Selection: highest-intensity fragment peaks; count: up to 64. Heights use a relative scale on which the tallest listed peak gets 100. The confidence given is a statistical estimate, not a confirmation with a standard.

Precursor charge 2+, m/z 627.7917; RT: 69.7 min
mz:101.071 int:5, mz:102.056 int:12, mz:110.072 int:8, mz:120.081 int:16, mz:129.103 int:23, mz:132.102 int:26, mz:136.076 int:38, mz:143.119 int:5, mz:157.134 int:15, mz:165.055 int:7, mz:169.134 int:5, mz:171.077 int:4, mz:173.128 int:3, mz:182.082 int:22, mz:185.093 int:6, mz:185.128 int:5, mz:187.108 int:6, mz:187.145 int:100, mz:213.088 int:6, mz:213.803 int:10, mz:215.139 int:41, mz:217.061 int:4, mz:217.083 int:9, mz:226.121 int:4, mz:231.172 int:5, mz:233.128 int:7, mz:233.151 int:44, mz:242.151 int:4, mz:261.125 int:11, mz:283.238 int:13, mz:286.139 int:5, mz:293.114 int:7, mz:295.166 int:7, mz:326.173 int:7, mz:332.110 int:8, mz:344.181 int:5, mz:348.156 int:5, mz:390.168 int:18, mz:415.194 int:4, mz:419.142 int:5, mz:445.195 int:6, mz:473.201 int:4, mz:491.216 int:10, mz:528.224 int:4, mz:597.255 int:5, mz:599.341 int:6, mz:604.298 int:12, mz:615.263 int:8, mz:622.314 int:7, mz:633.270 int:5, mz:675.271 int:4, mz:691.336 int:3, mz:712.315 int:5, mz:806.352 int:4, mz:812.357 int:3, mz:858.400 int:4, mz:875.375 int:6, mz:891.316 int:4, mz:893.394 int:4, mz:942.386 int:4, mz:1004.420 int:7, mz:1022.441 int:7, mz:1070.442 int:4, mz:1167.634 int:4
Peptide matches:
1. TLSEDSPYETL: 99%
Modifications: none
Error: +2.0 ppm
Backbone bonds with an ion: 5 of 10
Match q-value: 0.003
From protein: Cytoplasmic dynein 1 heavy chain 1 (DYNC1H1, Q14204)
Location: 139-149
Species: Homo sapiens
Neutral mass: 1253.569 Da
Interpreted peaks:
m/z 102.056: imm(E)
m/z 132.102: y1
m/z 136.076: imm(Y)
m/z 185.093: internal-SP
m/z 187.145: a2
m/z 215.139: b2
m/z 217.083: internal-SE
m/z 233.128: internal-PY-CO
m/z 233.151: y2
m/z 261.125: internal-PY
m/z 293.114: internal-YE
m/z 332.110: internal-SED
m/z 344.181: y3-H2O
m/z 348.156: internal-SPY
m/z 390.168: internal-PYE
m/z 419.142: internal-SEDS
m/z 445.195: internal-LSED
m/z 491.216: internal-PYET
m/z 528.224: b5-H2O
m/z 604.298: y5-H2O
m/z 615.263: b6-H2O
m/z 622.314: y5
m/z 633.270: b6
m/z 691.336: y6-H2O
m/z 712.315: b7-H2O
m/z 806.352: y7-H2O
m/z 875.375: b8-H2O
m/z 893.394: b8
m/z 1004.420: b9-H2O
m/z 1022.441: b9

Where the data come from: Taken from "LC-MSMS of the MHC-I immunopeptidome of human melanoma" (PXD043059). This one is from Homo sapiens. Which protease was used? None; the peptides were measured undigested. The experiment used orbitrap as its mass spectrometer.